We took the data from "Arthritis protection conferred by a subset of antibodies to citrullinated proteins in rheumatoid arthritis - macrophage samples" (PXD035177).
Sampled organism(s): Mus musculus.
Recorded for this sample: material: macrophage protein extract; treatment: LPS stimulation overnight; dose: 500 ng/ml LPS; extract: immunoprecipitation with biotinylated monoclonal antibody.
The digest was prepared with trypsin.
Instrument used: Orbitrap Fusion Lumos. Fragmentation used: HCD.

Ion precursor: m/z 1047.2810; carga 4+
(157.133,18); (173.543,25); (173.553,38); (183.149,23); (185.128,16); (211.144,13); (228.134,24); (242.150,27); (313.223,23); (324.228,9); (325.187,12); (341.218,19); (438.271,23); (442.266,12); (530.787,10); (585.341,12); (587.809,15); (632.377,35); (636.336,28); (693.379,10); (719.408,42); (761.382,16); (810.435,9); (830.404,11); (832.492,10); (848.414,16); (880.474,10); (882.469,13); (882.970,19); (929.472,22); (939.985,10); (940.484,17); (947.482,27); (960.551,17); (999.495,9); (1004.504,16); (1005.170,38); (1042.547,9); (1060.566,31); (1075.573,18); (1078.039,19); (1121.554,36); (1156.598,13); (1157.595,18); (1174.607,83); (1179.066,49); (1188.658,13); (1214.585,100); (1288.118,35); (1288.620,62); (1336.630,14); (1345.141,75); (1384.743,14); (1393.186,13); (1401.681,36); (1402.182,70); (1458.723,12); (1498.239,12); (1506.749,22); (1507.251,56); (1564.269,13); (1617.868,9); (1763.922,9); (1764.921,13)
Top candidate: ALGVTGDFSVLNPLLNFADSFEDFGNEKLDQISPQFIK
Chance of being right: 0.99
Mods: none
Chemical formula: C192H289N45O60
Precursor error: +0.1 ppm
Intensity explained: 85%
Backbone bonds with an ion: 25 of 37
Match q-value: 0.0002
From protein: E3 ubiquitin-protein ligase RNF213 (Rnf213, E9Q555)
Residues: 1328-1365
Stretches of unproven order: A1-L2, G6-F8, P13-L14, F24-K28, P34-K38
Fragment annotation: 157.133 [a2] | 183.149 [int(PL-CO)] | 185.128 [b2] | 211.144 [int(PL)] | 228.134 [int(LN)] | 242.150 [b3] | 313.223 [a4] | 324.228 [int(PLL)] | 325.187 [int(LNP)] | 341.218 [b4] | 438.271 [int(LNPL)] | 442.266 [b5] | 585.341 [int(PLLNF)] | 632.377 [y5] | 719.408 [y6] | 761.382 [b8] | 830.404 [b9-H2O] | 832.492 [y7] | 848.414 [b9] | 882.469 [y15 2+] | 882.970 [y15 2+ isotope] | 929.472 [b10-H2O] | 939.985 [y16 2+] | 940.484 [y16 2+ isotope] | 947.482 [b10] | 960.551 [y8] | 1004.504 [y17 2+] | 1042.547 [b11-H2O] | 1060.566 [b11] | 1075.573 [y9] | 1078.039 [y18 2+] | 1121.554 [y19 2+] | 1156.598 [b12-H2O] | 1157.595 [b12-H2O isotope] | 1174.607 [b12] | 1179.066 [y20 2+] | 1188.658 [y10] | 1214.585 [y21 2+] | 1288.118 [y22 2+] | 1288.620 [y22 2+ isotope] | 1336.630 [y23-NH3 2+] | 1345.141 [y23 2+] | 1384.743 [b14] | 1401.681 [y24 2+] | 1402.182 [y24 2+ isotope] | 1498.239 [y26-NH3 2+] | 1506.749 [y26 2+] | 1507.251 [y26 2+ isotope] | 1763.922 [y15] | 1764.921 [y15 isotope]